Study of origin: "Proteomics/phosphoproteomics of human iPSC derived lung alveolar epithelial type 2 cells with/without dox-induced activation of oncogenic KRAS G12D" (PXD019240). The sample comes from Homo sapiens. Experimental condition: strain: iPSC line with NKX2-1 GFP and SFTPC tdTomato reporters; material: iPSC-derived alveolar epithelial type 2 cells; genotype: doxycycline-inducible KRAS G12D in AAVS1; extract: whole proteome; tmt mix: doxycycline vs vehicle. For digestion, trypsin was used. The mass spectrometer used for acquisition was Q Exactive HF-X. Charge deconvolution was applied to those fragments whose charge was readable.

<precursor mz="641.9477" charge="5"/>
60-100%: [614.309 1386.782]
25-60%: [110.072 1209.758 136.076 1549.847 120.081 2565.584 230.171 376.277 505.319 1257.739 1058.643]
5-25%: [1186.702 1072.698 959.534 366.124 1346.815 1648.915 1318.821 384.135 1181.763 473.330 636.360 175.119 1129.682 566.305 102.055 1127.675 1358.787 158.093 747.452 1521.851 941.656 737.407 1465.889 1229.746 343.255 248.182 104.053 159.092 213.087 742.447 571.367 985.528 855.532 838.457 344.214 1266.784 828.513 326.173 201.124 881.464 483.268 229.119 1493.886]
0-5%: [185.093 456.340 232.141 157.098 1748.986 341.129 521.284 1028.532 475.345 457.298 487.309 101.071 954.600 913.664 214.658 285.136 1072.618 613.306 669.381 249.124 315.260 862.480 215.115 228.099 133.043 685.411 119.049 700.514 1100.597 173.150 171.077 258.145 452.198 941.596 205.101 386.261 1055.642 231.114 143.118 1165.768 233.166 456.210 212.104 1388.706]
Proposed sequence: (+229.16)-IK(+229.16)WGDAGAEYVVESTGVFTTMEK(+229.16)
ID confidence: high
Chemical formula: C137[13C]12H232N29[15N]3O43S; Calculated monoisotopic mass: 3204.6985 Da; Matched intensity: 45%; Bond coverage: 15 of 22; Protein match: Glyceraldehyde-3-phosphate dehydrogenase (GAPDH, P04406); Location: 85-107; Taxon: Homo sapiens; Order not fixed by the main ion series: W3-D5, V12-V17
Matched peaks:
102.055: imm(E)
104.053: imm(M)
120.081: imm(F)
136.076: imm(Y)
159.092: imm(W)
230.171: tag ion
258.145: TGV internal
315.260: a1+
343.255: b1+
376.277: y1+
487.309: y2-H2O+
505.319: y2+
636.360: y3+
700.514: b2+
737.407: y4+
838.457: y5+
985.528: y6+
1058.643: b5+
1129.682: b6+
1186.702: b7+
1229.746: a8+
1257.739: b8+
1358.787: a9+
1386.782: b9+
1521.851: a10+
1549.847: b10+
1648.915: b11+